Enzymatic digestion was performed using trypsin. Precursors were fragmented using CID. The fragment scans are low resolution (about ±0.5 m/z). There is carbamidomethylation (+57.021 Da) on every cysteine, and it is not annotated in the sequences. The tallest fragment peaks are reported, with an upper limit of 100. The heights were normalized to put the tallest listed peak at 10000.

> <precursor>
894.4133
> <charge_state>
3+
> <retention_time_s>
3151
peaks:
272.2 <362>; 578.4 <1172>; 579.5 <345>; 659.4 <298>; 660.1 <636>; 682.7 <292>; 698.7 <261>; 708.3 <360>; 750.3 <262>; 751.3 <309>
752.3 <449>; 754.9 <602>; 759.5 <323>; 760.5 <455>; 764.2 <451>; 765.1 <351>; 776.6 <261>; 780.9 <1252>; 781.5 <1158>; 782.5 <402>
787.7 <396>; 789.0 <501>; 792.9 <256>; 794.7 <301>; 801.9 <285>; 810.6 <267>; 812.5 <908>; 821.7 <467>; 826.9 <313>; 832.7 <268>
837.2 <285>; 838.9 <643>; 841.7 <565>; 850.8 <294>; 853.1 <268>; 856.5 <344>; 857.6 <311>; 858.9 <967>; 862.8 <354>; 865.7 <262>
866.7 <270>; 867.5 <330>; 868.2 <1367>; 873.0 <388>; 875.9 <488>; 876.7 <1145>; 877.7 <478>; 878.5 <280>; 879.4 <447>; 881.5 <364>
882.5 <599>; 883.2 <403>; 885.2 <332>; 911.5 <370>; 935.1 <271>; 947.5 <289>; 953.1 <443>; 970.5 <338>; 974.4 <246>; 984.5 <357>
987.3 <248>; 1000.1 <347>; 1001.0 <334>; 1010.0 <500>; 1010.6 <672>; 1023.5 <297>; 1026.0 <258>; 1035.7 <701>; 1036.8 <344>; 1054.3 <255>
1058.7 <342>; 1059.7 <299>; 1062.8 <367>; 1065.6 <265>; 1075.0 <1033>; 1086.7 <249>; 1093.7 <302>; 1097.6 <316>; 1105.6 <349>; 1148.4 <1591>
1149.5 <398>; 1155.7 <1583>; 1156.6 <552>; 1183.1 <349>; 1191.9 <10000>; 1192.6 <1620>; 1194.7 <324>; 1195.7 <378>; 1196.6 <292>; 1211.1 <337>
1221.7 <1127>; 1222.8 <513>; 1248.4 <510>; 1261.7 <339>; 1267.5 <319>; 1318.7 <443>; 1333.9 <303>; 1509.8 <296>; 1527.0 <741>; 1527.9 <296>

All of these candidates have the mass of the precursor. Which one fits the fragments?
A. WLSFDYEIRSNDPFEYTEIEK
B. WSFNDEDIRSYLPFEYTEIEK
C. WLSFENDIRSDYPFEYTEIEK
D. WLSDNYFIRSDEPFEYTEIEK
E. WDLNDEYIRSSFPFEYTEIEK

Answer: C
Match counts for b and y ions: 13 for A, 10 for B, 18 for C, 14 for D and 10 for E.

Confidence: 0.99
Identified fragments: 1191.9: y19^2 | 1148.4: y18^2 | 1155.7: y9 | 578.4: y9^2 | 812.5: b13^2 | 1156.6: y9 M+1 | 1318.7: y10 | 953.1: y15^2 | 911.5: y7 | 272.2: a2 | 1058.7: y8